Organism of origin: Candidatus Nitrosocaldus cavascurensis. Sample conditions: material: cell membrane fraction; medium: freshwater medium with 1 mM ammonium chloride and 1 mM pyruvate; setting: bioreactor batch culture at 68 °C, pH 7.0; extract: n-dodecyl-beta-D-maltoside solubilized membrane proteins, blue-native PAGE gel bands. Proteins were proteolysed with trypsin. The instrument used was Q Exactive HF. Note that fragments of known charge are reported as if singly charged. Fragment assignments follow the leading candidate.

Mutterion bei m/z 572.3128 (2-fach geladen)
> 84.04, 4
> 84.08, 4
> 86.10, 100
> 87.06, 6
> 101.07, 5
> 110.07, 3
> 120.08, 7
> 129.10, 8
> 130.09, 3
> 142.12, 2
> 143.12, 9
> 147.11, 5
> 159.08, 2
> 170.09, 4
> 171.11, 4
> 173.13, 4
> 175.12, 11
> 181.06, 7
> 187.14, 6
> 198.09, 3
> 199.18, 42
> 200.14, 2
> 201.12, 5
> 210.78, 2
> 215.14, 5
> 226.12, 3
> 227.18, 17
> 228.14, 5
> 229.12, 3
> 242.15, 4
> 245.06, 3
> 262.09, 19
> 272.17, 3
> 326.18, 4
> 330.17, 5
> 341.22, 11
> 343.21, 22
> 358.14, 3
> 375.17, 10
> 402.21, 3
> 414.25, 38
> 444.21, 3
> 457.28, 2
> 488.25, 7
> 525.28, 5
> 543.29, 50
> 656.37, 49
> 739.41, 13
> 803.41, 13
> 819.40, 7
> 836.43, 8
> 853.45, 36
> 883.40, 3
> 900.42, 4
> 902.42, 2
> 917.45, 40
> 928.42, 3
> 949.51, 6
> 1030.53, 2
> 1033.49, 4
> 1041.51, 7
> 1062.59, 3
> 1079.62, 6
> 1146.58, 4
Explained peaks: {"84.04": "immonium E-H2O", "86.10": "immonium L/I", "87.06": "immonium N", "175.12": "y(1)", "199.18": "a(2)", "200.14": "int LN-CO", "227.18": "b(2)", "228.14": "int LN", "262.09": "int NM[+15.9949]", "326.18": "y(3)-NH3", "341.22": "b(3)", "343.21": "y(3)", "375.17": "int LNM[+15.9949]", "402.21": "y(7)^2+", "414.25": "y(4)", "488.25": "b(4)", "525.28": "y(5)-H2O", "543.29": "y(5)", "656.37": "y(6)", "739.41": "y(7)-CH4SO", "803.41": "y(7)", "853.45": "y(8)-CH4SO", "900.42": "y(8)-NH3", "917.45": "y(8)", "1030.53": "y(9)"}
Best hit: LLNM[+15.9949]LEAPAR
Posterior probability: 99%
PTMs: oxidation on M4 | Elemental formula: C49H86N14O15S | Theoretical neutral mass: 1142.6118 Da | Mass error: -0.6 ppm | Explained intensity: 75% | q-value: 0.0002 | From protein: Putative Cation:Proton Antiporter-2 (CPA2) Family protein (NCAV_0498, A0A2K5APW6) | Position in protein: 396-405 | Species: Candidatus Nitrosocaldus | Neutral mass: 1142.611 Da